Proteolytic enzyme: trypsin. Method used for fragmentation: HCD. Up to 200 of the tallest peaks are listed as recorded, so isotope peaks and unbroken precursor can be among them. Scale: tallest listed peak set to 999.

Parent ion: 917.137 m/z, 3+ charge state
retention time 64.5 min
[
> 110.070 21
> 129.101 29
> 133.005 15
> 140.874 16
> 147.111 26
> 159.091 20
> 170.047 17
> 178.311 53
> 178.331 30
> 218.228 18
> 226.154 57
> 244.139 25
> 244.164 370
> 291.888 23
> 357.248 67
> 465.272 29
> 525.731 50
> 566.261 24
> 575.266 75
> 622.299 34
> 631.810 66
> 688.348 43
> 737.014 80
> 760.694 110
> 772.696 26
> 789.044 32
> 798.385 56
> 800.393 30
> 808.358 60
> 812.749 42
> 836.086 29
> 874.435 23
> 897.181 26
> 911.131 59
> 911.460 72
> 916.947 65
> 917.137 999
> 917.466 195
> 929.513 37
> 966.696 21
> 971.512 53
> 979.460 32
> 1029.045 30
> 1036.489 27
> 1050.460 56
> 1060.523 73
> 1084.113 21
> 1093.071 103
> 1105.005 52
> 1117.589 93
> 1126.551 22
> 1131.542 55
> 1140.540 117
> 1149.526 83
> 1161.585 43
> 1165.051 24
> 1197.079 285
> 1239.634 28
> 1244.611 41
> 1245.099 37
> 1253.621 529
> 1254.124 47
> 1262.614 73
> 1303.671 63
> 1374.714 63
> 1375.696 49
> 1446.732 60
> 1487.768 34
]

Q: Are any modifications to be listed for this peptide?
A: No.

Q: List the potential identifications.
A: IAENHGADGGQVLIAWGMHGGHAIIPK
Estimated probability: 99%

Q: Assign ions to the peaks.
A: immonium H = 110.070 | y1-H2O = 129.101 | y1 = 147.111 | immonium W = 159.091 | y2-H2O = 226.154 | y2 = 244.164 | y3 = 357.248 | y9++ = 465.272 | b11++ = 525.731 | b12-H2O++ = 566.261 | b12++ = 575.266 | b6 = 622.299 | b13++ = 631.810 | b14++ = 688.348 | b8 = 808.358 | y24+++ = 812.749 | parent-H2O+++ = 911.131 | parent-H2O+++ 13C = 911.460 | parent+++ = 917.137 | parent+++ 13C = 917.466 | y9 = 929.513 | y19++ = 971.512 | b19++ = 979.460 | y20++ = 1029.045 | b21++ = 1036.489 | b11 = 1050.460 | y22++ = 1093.071 | b22++ = 1105.005 | y11 = 1117.589 | b23-H2O++ = 1131.542 | b23++ = 1140.540 | b12 = 1149.526 | y23++ = 1161.585 | b24++ = 1197.079 | b13-H2O = 1244.611 | b25++ = 1253.621 | b25++ 13C = 1254.124 | b13 = 1262.614 | y12 = 1303.671 | y13 = 1374.714 | b14 = 1375.696 | b15 = 1446.732 | y14 = 1487.768